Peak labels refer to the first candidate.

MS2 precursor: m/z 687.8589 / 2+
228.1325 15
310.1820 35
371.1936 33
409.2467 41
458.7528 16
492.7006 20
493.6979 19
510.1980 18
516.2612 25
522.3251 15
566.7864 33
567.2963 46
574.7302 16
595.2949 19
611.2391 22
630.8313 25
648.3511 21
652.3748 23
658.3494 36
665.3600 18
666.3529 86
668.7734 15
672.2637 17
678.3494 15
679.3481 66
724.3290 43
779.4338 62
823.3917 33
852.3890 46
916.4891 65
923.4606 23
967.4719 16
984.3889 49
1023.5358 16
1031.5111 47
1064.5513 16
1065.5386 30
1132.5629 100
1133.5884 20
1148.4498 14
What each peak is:
  310.1820 y2
  371.1936 int. GAEI
  409.2467 y3
  458.7528 y8^2
  516.2612 y9^2
  522.3251 y4
  566.7864 y10^2
  630.8313 y11^2
  679.3481 precursor-17^2
  724.3290 b7
  779.4338 y7
  916.4891 y8
  1031.5111 y9
  1065.5386 b10
  1132.5629 y10
Proposed sequence: (+43.01)-AKTDHGAEIVYK
ID confidence: likely, 75%
Other candidates: none

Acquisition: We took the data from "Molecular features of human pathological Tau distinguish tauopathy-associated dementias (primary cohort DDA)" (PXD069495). The sample was taken from Homo sapiens. Peptides were produced with trypsin as the protease. Mass spectrometer used: timsTOF Pro.